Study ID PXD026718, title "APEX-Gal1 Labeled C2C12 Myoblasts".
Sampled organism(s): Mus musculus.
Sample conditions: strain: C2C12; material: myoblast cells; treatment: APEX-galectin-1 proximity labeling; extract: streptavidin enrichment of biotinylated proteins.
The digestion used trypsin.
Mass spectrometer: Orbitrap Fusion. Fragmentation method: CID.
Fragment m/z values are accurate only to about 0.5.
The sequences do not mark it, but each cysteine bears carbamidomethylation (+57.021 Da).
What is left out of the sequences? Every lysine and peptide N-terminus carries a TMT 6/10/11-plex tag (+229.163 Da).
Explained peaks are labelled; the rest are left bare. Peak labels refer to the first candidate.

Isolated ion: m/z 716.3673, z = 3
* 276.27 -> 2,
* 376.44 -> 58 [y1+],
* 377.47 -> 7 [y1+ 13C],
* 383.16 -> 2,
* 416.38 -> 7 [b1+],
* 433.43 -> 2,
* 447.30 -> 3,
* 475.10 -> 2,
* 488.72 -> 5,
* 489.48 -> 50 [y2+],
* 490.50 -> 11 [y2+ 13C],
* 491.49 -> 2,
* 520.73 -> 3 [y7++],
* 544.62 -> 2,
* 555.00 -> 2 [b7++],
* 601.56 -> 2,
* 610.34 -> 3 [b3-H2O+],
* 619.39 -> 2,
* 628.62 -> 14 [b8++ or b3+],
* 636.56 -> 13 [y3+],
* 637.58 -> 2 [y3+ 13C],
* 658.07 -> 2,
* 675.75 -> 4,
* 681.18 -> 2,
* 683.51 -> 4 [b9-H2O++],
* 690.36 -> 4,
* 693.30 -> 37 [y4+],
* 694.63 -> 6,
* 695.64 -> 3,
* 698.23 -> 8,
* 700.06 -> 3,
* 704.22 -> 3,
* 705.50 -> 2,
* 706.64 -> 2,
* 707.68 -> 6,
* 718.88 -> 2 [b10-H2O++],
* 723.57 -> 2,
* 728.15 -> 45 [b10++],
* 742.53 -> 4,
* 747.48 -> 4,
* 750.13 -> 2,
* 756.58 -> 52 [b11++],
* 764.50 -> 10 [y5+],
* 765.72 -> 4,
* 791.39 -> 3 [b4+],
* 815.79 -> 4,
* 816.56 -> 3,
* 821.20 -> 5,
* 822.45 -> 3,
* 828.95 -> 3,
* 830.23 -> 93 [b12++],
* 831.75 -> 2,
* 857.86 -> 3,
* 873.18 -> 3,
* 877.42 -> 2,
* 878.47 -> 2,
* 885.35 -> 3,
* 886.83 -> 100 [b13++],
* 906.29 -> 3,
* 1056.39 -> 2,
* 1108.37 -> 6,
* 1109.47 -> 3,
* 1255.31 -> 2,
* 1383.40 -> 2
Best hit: WPDYDSDFQAGFIK - 0.99
Modifications: only the fixed ones; Elemental formula: C96[13C]8H145N19[15N]2O28; Calculated monoisotopic mass: 2146.0777 Da; Precursor error: +1.1 ppm; Explained intensity: 80%; Cleavages seen: 8 of 13; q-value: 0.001; Neutral mass: 2146.080 Da